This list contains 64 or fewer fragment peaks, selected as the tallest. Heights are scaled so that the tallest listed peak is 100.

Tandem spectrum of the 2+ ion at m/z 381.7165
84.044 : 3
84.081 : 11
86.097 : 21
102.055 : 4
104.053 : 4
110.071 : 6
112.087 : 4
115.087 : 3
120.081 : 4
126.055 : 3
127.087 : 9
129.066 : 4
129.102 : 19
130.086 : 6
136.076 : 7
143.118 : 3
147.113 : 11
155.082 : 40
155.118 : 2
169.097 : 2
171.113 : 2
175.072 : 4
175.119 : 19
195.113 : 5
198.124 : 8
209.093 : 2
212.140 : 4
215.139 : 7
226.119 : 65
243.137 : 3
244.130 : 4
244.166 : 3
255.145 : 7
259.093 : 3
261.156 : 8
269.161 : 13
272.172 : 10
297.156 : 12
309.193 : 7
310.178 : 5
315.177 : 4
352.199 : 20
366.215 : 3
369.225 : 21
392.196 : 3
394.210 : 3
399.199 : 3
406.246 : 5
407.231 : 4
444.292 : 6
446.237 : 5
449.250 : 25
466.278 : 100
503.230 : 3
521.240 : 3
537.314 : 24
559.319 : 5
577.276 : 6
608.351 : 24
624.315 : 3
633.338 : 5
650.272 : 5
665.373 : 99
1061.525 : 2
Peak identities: -
Ranked matches: unassigned
Neutral mass: 761.418 Da

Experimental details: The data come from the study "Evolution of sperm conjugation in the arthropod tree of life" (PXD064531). Recorded for this sample: organism: Cuerna striata; material: spermatostyles (pooled from several males); extract: SDS-PAGE gel slice, in-gel tryptic digest; fraction: gel slice 2. Protein cleavage by trypsin. Instrument used: Orbitrap Fusion Lumos.